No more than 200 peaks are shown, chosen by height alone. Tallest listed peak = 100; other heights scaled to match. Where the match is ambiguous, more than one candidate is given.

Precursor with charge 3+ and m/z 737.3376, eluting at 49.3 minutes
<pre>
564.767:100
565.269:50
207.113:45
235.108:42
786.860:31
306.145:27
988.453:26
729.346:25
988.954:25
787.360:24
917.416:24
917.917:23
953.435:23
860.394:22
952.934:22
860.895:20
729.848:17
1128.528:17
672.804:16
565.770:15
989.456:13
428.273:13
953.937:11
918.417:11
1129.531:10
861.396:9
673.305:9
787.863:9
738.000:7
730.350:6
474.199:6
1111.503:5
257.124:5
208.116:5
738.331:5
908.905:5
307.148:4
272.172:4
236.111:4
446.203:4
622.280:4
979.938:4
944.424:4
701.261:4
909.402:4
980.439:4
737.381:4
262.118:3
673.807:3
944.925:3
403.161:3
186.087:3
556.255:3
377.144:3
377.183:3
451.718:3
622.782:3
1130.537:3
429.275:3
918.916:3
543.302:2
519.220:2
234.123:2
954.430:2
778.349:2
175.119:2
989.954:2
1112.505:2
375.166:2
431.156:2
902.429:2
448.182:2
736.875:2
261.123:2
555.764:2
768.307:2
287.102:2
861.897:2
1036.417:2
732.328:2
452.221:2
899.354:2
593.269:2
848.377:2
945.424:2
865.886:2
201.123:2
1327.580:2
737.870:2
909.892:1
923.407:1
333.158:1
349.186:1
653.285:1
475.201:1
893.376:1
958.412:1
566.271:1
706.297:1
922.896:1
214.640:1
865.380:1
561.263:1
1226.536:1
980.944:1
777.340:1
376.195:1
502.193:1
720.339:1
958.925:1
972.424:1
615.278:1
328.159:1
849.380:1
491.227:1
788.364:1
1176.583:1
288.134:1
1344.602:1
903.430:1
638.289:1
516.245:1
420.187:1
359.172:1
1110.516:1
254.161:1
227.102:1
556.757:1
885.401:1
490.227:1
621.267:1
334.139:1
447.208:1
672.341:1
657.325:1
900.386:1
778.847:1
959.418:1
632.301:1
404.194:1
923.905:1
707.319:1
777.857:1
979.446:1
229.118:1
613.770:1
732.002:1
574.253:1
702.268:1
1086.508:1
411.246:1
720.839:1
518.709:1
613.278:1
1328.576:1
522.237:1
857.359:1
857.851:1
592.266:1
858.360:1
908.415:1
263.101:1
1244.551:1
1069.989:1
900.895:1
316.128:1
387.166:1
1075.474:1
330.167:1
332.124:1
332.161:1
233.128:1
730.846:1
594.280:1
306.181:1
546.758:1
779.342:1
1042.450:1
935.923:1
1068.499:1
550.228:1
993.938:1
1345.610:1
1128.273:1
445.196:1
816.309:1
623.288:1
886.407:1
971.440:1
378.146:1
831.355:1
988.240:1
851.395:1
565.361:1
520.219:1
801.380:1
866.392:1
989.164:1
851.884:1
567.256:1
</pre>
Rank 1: AYAANFDITDPETEEDRPR (99%)
PTMs: none; Chemical formula: C94H140N26O36; Precursor error: -0.6 ppm; Explained intensity: 89%; Cleavages seen: 18 of 18; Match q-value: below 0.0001; Protein match: Cytochrome c1 (petC, P13627); Location: 274-292; Organism: Paracoccus denitrificans; Measured neutral mass: 2208.991 Da
Peak identities: 564.767 (y9++), 565.269 (y9++ 13C), 207.113 (a2), 235.108 (b2), 786.860 (y13++), 306.145 (b3), 988.453 (y17++), 729.346 (y12++), 988.954 (y17++ 13C), 787.360 (y13++ 13C), 917.416 (y15++), 917.917 (y15++ 13C), 953.435 (y16++ 13C), 860.394 (y14++), 952.934 (y16++), 860.895 (y14++ 13C), 729.848 (y12++ 13C), 1128.528 (y9), 672.804 (y11++), 565.770 (y9++ 13C2), 989.456 (y17++ 13C2), 428.273 (y3), 953.937 (y16++ 13C2), 918.417 (y15++ 13C2), 1129.531 (y9 13C), 861.396 (y14++ 13C2), 673.305 (y11++ 13C), 787.863 (y13++ 13C2), 730.350 (y12++ 13C2), 474.199 (b5-NH3), 1111.503 (y9-NH3), 257.124 (internal AAN), 208.116 (a2 13C), 908.905 (y15-NH3++), 307.148 (b3 13C), 272.172 (y2), 236.111 (b2 13C), 622.280 (y10++), 979.938 (y17-NH3++), 944.424 (y16-NH3++), 701.261 (internal PETEED), 909.402 (y15-NH3++ 13C), 980.439 (y17-NH3++ 13C), 262.118 (internal NF), 673.807 (y11++ 13C2), 944.925 (y16-NH3++ 13C), 186.087 (internal AN), 556.255 (y9-NH3++), 377.144 (internal NFD), 377.183 (b4), 451.718 (y7++), 622.782 (y10++ 13C), 1130.537 (y9 13C2), 429.275 (y3 13C), 918.916 (y15++ 13C3), 543.302 (y4), 234.123 (internal NF-CO), 954.430 (y16++ 13C3), 778.349 (y13-NH3++), 175.119 (y1), 989.954 (y17++ 13C3), 1112.505 (y9-NH3 13C), 902.429 (y7), 448.182 (internal ANFD), 555.764 (y9-H2O++), 861.897 (y14++ 13C3), 452.221 (y7++ 13C), 945.424 (y16-NH3++ 13C2), 201.123 (internal DI-CO), 1327.580 (y11-NH3), 333.158 (internal ANF), 349.186 (a4), 475.201 (b5-NH3 13C), 566.271 (y9++ 13C3), 214.640 (y3++), 1226.536 (y10-NH3), 980.944 (y17-NH3++ 13C2), 720.339 (y12-H2O++), 328.159 (y5-NH3++), 491.227 (b5), 788.364 (y13++ 13C3), 288.134 (b3-H2O), 1344.602 (y11), 903.430 (y7 13C), 638.289 (b6), 516.245 (y8++), 420.187 (internal YAAN), 359.172 (b4-H2O), 1110.516 (y9-H2O), 254.161 (y2-H2O), 227.102 (internal PE), 556.757 (y9-NH3++ 13C), 885.401 (y7-NH3), 490.227 (internal NFDI), 621.267 (b6-NH3), 672.341 (y5), 778.847 (y13-NH3++ 13C), 404.194 (internal AANF), 777.857 (y13-H2O++), 979.446 (y17-H2O++), 229.118 (internal DI), 613.770 (y10-NH3++), 702.268 (internal PETEED 13C), 411.246 (y3-NH3), 720.839 (y12-H2O++ 13C), 613.278 (y10-H2O++), 1328.576 (y11-NH3 13C), 908.415 (y15-H2O++), 263.101 (internal FD), 1069.989 (y18++), 330.167 (internal DIT), 730.846 (y12++ 13C3), 779.342 (y13-NH3++ 13C2), 1345.610 (y11 13C), 445.196 (internal DITD), 623.288 (y10++ 13C2), 886.407 (y7-NH3 13C), 378.146 (internal NFD 13C), 851.395 (y14-H2O++), 801.380 (y6), 851.884 (y14-NH3++)

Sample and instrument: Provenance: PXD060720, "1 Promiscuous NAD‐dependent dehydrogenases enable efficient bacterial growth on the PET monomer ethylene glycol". The sample was taken from Paracoccus denitrificans SD1. Conditions of this sample: material: cells. Digestion: trypsin. Peptides were fragmented with HCD and the spectra were recorded on Orbitrap Exploris 480.